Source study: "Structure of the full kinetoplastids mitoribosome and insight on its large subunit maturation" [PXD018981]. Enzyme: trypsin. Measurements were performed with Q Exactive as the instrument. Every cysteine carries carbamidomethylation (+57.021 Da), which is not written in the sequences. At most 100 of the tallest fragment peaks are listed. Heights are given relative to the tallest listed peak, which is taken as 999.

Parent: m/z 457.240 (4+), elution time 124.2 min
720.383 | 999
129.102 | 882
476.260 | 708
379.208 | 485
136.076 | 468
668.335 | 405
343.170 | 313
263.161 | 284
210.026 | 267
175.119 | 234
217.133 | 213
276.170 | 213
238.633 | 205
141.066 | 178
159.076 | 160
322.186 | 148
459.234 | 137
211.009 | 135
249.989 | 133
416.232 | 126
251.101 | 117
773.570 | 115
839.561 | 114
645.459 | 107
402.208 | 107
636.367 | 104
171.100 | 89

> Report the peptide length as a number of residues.
Residues: 15.

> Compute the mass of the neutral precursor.
First m/z − 1.00728, then × 4: 1824.931 Da.

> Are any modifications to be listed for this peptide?
No modification to report.

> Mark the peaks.
y1 (175.12), y2 (322.19), y3 (379.21), y4 (476.26), y4++ (238.63), y6 (720.38), b3 (343.17), b6 (668.34), y4-NH3 (459.23), y7-NH3++ (416.23), a2 (159.08), FK internal (276.17), immonium Y (136.08)

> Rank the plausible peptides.
#1 GERPLDYFKPFPGFR (prob. 0.99)

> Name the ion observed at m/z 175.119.
That peak, m/z 175.119, is y1: the last residue (R), charge 1+.

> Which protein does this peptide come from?
Uncharacterized protein (C3747_136g108, A0A2V2W9E3, Trypanosoma cruzi), residues 485 to 499 (shared; other genes: 3).